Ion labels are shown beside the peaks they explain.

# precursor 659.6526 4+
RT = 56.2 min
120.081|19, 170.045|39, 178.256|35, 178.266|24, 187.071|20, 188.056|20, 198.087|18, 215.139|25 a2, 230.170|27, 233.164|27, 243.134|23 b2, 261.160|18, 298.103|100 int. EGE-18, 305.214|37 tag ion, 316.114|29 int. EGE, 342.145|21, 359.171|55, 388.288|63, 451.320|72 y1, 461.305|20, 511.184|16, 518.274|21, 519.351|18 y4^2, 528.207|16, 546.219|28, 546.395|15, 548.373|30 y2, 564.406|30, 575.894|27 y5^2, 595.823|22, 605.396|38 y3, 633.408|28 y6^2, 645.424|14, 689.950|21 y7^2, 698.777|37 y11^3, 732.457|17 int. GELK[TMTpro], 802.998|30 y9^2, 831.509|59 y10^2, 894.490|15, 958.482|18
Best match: IEGELK[TMTpro]GPELDLK[TMTpro]GPK[TMTpro]
Certainty: 99%
Modifications: a TMTpro tag on K6, a TMTpro tag on K13 and a TMTpro tag on K16
Molecular formula: C101[13C]21H206N22[15N]6O34
Theoretical neutral mass: 2634.5778 Da
Precursor error: +1.3 ppm
Cleavages seen: 11 of 15
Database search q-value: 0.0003
Source protein: AHNAK nucleoprotein (Ahnak, E9Q616)
Location: 2321-2336
Organism: Mus musculus
Neutral mass: 2634.581 Da

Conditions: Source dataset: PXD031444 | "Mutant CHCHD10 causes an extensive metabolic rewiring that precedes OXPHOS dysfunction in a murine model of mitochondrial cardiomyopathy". This one is from Mus musculus. Experimental condition: material: heart. The protease here was trypsin. Fragmentation: HCD; instrument: Orbitrap Fusion Lumos.